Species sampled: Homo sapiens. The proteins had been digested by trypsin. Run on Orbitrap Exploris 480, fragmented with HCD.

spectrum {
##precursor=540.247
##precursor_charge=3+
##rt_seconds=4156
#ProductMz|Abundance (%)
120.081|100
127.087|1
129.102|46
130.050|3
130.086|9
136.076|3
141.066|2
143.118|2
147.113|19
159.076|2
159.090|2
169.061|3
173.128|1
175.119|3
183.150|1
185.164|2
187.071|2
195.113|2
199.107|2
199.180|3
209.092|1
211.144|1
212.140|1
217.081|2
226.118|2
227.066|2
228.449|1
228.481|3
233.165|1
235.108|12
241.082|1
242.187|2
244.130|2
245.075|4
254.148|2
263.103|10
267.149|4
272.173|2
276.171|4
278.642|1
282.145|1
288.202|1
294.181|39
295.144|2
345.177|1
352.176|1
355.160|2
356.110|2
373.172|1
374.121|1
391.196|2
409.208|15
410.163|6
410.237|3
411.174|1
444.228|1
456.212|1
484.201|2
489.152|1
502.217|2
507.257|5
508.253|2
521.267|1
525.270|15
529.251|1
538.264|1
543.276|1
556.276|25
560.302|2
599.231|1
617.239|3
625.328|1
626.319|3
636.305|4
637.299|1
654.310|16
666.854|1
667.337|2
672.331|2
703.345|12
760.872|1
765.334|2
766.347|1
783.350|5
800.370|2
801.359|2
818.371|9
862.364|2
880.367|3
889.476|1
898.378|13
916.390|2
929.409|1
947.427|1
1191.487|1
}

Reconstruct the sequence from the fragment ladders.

The precursor m/z of 540.247 at charge 3+ translates to a neutral mass of 1617.719 Da.

The y series goes from the C-terminus, and its starting value is water plus a proton (19.018):
y1 147.113: +128.095 = K
y2 294.181: +147.068 = F
y3 409.208: +115.027 = D
y4 556.276: +147.068 = F
y5 703.345: +147.069 = F
y6 818.371: +115.026 = D
y 1191.487: +373.116 = an unresolved gap
From the last y ion up to MH+: 427.24 = an unresolved gap

Take a proton (1.007) as the start and read the b series from the N-terminus:
b 187.071: +186.064 = perhaps W, or A + D, or E + G (order unknown)
b 543.276: +356.205 = an unresolved gap
b 801.359: +258.083 = a gap consistent with E + E
b 916.390: +115.031 = D

From b 187.071, y 1191.487 and the neutral mass: 241.18 = perhaps K + L/I (order unknown)
From b 543.276, y 1191.487 and the neutral mass: 115.03 = D

Together the steps give (186.064 Da)(241.18 Da)D(258.083 Da)DFFDFK, with each open stretch written as its mass.

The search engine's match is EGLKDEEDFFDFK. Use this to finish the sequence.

Gap 186.064 -> EG (186.064)
Gap 241.18 -> LK (241.179)
Gap 258.083 -> EE (258.085)
Whole peptide: calculated 1617.720 Da, measured 1617.719.

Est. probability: 0.99
Peak annotations:
- 120.081: imm(F)
- 129.102: y1-H2O+
- 130.086: y1-NH3+
- 147.113: y1+
- 159.076: a2+
- 169.061: b2-H2O+
- 187.071: b2+
- 217.081: internal DE-CO
- 227.066: internal DE-H2O
- 235.108: internal DF-CO
- 242.187: internal LK
- 244.130: internal KD
- 245.075: internal DE
- 263.103: internal DF
- 267.149: internal FF-CO
- 276.171: y2-H2O+
- 278.642: y4++
- 282.145: b3-H2O+
- 294.181: y2+
- 295.144: internal FF
- 352.176: y5++
- 355.160: internal KDE-H2O
- 356.110: internal DEE-H2O
- 373.172: internal KDE
- 374.121: internal DEE
- 391.196: y3-H2O+
- 409.208: y3+
- 410.237: b4-H2O+
- 502.217: internal KDEE
- 525.270: b5-H2O+
- 538.264: y4-H2O+
- 543.276: b5+
- 556.276: y4+
- 654.310: b6-H2O+
- 703.345: y5+
- 783.350: b7-H2O+
- 801.359: b7+
- 818.371: y6+
- 898.378: b8-H2O+
- 916.390: b8+
- 929.409: y7-H2O+
- 1191.487: y9+